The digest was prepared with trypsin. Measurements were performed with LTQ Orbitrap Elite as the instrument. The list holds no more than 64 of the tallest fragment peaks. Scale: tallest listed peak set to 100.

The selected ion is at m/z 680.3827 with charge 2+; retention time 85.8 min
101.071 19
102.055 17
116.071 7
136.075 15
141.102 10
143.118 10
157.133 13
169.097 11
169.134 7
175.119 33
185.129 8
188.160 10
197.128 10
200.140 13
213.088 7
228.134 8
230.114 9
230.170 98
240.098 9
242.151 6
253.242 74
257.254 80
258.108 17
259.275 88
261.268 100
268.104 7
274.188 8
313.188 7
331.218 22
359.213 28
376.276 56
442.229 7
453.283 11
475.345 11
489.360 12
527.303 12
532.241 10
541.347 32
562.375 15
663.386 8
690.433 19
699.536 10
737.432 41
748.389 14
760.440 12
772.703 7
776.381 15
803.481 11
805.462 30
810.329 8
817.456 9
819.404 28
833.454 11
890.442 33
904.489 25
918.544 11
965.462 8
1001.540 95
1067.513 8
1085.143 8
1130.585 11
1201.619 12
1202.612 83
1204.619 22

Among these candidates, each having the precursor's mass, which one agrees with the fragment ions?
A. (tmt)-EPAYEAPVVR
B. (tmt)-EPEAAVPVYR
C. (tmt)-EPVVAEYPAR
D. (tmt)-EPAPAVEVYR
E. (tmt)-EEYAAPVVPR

The answer is A, (tmt)-EPAYEAPVVR. Matching the b and y ions to the spectrum gives 10 for A, 4 for B, 4 for C, 6 for D and 4 for E.

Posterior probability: 90%
Marked peaks:
ion	m/z
E immonium	102.055
Y immonium	136.075
y1	175.119
tag ion	230.170
y2	274.188
a1	331.218
b1	359.213
y4-NH3	453.283
b3	527.303
int PAYEA	532.241
y5	541.347
b5	819.404
y7	833.454
b6	890.442
y8	904.489
y9	1001.540